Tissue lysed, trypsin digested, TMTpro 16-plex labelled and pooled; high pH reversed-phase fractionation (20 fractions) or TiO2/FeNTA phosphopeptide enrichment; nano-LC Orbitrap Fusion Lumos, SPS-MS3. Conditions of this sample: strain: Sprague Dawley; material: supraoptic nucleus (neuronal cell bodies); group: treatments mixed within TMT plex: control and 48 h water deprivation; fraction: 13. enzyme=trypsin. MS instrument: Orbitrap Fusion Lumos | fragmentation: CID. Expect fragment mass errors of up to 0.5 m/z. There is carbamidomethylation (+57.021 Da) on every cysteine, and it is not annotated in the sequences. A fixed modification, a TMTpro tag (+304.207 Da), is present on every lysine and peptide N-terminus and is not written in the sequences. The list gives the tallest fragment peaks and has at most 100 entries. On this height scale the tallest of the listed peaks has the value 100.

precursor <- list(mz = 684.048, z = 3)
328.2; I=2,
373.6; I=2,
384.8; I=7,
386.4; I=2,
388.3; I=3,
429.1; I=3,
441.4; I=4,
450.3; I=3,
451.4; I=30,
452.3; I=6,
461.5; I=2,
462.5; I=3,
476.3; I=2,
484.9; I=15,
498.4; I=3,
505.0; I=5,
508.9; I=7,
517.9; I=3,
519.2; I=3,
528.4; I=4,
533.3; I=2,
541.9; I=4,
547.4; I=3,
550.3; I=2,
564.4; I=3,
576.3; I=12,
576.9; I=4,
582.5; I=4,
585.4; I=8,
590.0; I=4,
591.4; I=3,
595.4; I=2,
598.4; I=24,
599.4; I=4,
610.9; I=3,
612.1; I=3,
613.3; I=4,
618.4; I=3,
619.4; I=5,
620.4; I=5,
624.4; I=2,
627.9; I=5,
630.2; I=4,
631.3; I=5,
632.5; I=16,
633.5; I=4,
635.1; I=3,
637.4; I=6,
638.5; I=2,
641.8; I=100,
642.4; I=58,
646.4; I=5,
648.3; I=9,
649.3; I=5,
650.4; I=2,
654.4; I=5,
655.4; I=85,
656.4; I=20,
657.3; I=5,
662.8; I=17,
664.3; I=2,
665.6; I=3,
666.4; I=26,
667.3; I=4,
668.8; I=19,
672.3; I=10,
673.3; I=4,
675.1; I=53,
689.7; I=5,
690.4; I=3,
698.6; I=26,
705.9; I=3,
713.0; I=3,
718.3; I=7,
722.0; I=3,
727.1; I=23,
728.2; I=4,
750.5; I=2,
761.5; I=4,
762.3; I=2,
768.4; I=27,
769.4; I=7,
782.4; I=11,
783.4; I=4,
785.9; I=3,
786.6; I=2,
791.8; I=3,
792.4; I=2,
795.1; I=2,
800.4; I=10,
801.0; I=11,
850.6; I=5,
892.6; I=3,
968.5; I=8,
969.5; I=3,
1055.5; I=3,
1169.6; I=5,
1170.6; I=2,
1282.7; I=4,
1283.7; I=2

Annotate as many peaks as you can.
[(451.4, "y(1)"), (452.3, "y(1)+i"), (484.9, "b(5)²⁺"), (498.4, "y(6)²⁺"), (541.9, "y(7)²⁺"), (576.3, "b(7)-H2O²⁺"), (598.4, "y(2)"), (599.4, "y(2)+i"), (619.4, "b(3)"), (641.8, "b(8)²⁺"), (655.4, "y(3)"), (656.4, "y(3)+i"), (698.6, "b(9)²⁺"), (727.1, "b(10)²⁺"), (750.5, "y(4)-H2O"), (768.4, "y(4)"), (769.4, "y(4)+i"), (782.4, "b(4)"), (783.4, "b(4)+i"), (800.4, "b(11)²⁺"), (968.5, "b(5)"), (969.5, "b(5)+i"), (1055.5, "b(6)"), (1169.6, "b(7)"), (1170.6, "b(7)+i"), (1282.7, "b(8)"), (1283.7, "b(8)+i")]

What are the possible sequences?
SLNYWSNLLGM[Oxidation]K
Match probability: 99%

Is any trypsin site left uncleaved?
None.

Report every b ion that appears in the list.
b3, b4, b5, b6, b7, b8, b9, b10 and b11.

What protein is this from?
Glyoxalase domain-containing protein 4 (Glod4, Q5I0D1), residues 151 to 162; it is shared, with other genes numbering 1.

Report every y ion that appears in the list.
y1, y2, y3, y4, y6 and y7.